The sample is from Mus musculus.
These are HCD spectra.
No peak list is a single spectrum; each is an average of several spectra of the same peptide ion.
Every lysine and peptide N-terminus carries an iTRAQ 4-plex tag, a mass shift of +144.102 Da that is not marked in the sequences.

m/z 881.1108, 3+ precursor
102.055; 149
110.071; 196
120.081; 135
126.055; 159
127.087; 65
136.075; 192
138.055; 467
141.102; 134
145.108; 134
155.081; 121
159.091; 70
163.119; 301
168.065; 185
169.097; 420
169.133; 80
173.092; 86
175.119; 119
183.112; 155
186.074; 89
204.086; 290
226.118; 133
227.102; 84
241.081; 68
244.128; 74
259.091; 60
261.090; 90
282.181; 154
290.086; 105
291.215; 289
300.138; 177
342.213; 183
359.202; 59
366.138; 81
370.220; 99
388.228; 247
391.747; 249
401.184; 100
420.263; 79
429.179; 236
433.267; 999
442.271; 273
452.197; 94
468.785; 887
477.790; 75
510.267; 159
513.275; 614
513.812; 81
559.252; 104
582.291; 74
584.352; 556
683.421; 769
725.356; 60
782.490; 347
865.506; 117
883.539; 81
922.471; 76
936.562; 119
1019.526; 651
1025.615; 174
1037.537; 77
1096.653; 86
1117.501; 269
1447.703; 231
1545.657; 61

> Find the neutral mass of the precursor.
2640.311 Da, i.e. (m/z − 1.00728) × 3.

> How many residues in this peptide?
Peptide length = 26 residues.

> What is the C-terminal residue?
The residue is arginine (R).

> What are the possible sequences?
- AATPVVVTAAAPAMEPGPSVS(ph)PGPSR (prob. 95%)

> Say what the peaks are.
y1 175.119
y3 359.202
y5 513.275
y11 1117.501
y11^2+ 559.252
y15 1545.657
b3 388.228
b5 584.352
b6 683.421
b7 782.490
b8 883.539
b10 1025.615
b11 1096.653
y6-H3PO4 582.291
y10-H3PO4 922.471
y11-H3PO4 1019.526
y11-H3PO4^2+ 510.267
y15-H3PO4 1447.703
b3-H2O 370.220
b8-H2O 865.506
b9-H2O 936.562
TAA-H2O internal 226.118
TAA internal 244.128
PAM internal 300.138
PAME internal 429.179
imm E 102.055
whole tag 145.108

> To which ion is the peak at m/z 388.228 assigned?
Peak at m/z 388.228, assigned b3: the first 3 residues (AAT), charge 1+.

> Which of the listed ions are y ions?
y1, y3, y5, y11 and y15.

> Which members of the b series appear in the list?
b3, b5, b6, b7, b8, b10 and b11.